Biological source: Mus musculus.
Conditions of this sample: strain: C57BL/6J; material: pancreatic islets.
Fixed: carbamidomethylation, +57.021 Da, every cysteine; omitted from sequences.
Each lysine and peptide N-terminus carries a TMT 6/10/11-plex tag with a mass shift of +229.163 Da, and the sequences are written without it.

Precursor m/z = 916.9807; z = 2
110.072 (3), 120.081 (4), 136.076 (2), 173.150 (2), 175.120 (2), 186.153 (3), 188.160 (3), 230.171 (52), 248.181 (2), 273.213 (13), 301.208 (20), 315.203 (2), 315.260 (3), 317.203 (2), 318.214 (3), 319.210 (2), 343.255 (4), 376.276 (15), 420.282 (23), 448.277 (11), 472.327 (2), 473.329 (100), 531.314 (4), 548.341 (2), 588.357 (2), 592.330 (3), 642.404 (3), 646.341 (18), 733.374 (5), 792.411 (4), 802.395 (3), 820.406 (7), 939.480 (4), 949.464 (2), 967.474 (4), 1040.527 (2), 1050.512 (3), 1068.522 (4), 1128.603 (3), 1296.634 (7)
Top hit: unassigned
Measured neutral mass: 1831.947 Da